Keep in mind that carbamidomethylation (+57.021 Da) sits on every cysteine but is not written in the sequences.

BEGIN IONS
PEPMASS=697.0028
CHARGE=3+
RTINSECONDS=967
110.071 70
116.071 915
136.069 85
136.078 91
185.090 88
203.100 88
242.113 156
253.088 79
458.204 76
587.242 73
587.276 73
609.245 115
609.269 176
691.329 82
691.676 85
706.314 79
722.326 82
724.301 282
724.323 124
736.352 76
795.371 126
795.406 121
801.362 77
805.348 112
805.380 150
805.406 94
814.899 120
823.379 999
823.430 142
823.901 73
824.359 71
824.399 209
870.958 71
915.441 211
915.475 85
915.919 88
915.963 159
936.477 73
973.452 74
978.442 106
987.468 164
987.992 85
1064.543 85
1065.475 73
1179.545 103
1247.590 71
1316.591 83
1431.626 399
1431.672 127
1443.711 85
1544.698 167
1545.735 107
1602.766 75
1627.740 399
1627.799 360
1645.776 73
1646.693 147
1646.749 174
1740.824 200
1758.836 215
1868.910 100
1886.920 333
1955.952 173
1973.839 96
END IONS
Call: SPLCEHVPSTAHDLTLAGSP (high, 99%)
Molecular formula: C89H141N25O31S; Theoretical neutral mass: 2087.9946 Da; Cleavages seen: 14 of 19; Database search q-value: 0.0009; Protein match: C-type lectin 2 (C7M84_018425, A0A3R7LT10); Neutral mass: 2087.987 Da
Ions assigned: b7 823.379 | y1 116.071 | b13 1431.626 | b15-H2O 1627.740 | b18 1886.920 | b6 724.301 | b16 1758.836 | b17++ 915.441 | b16-H2O 1740.824 | b19-H2O 1955.952 | b14 1544.698 | b19++ 987.468 | y3-H2O 242.113 | b7-H2O 805.380 | b19-H2O++ 978.442 | b11 1179.545 | b18-H2O 1868.910 | b2 185.090 | y2 203.100 | y11-H2O 1064.543 | b12 1316.591 | prec-NH3+++ 691.329 | b4 458.204 | b15 1645.776 | b5 587.242 | imm(H) 110.071

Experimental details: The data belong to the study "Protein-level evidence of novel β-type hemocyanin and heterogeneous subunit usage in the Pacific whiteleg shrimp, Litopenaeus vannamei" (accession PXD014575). This one is from Penaeus vannamei. The study asks whether hemocyanin isoforms predicted from the genome of the Pacific whiteleg shrimp, including a β-type subunit, are present as proteins, and how they are arranged in hexamer and dodecamer oligomers. Hemocyanin oligomer fractions from shrimp hemolymph were separated by size-exclusion HPLC, and each fraction was analysed by LC-MS/MS to identify its subunit isoforms. Experimental condition: material: hemolymph. Digestion was done with trypsin. These spectra were measured on TripleTOF 5600.